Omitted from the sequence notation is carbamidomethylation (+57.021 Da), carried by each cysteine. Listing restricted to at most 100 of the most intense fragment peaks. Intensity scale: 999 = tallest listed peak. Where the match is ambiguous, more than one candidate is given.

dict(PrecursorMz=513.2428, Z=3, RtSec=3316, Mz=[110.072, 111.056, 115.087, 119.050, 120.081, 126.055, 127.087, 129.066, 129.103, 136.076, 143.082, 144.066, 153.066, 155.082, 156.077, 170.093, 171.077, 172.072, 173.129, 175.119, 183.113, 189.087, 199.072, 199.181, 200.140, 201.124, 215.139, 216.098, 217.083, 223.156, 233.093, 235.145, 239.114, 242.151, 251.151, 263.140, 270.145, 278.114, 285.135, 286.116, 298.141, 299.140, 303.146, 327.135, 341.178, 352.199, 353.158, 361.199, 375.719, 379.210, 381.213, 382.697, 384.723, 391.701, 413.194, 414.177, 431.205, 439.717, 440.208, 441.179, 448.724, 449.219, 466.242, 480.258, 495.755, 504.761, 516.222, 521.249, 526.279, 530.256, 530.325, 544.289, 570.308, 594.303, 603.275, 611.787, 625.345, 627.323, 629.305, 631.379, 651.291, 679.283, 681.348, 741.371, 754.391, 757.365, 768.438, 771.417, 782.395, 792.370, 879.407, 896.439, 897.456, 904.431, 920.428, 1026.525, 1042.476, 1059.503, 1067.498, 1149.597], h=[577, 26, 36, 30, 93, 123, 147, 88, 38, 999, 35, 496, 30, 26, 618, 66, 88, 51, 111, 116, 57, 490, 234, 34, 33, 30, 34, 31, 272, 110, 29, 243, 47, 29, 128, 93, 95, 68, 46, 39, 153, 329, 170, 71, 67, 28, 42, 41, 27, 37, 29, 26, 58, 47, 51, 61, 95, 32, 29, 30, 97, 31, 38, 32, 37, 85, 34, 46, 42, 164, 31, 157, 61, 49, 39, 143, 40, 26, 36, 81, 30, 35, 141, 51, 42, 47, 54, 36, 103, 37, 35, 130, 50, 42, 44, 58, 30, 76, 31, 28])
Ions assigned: y1 = 156.077, y2 = 303.146, y3 = 431.205, y4 = 544.289, y5 = 681.348, y5++ = 341.178, y6 = 782.395, y6++ = 391.701, y7 = 896.439, y7++ = 448.724, y8 = 1059.503, y8++ = 530.256, y9++ = 611.787, b2 = 217.083, y2-H2O = 285.135, y3-H2O = 413.194, y3-NH3 = 414.177, y4-H2O = 526.279, y6-H2O++ = 382.697, y7-NH3 = 879.407, y7-H2O++ = 439.717, y7-NH3++ = 440.208, y8-NH3 = 1042.476, y8-H2O++ = 521.249, y9-NH3++ = 603.275, b2-H2O = 199.072, b3-H2O = 298.141, a2 = 189.087, int TV-CO = 173.129, int TV-H2O = 183.113, int TV = 201.124, int NT = 216.098, int HL-CO = 223.156, int VY-CO = 235.145, int TH = 239.114, int LQ = 242.151, int HL = 251.151, int VY = 263.140, int YN = 278.114, int YY-CO = 299.140, int YY = 327.135, int THL = 352.199, int NTH = 353.158, int HLQ = 379.210, int YYN = 441.179, int NTHL = 466.242, int THLQ = 480.258, int YNTH = 516.222, H immonium = 110.072, F immonium = 120.081, Y immonium = 136.076
Top hit: DTVYYNTHLQFH [0.50] or DTVYYNTHIQFH [0.50]
I/L variants: identical fragment masses.
Precursor neutral mass: 1536.707 Da

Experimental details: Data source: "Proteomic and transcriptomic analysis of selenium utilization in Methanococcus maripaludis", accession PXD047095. Derived from Methanococcus maripaludis. Peptides were produced with trypsin as the protease. Instrument: Q Exactive (fragmentation by HCD).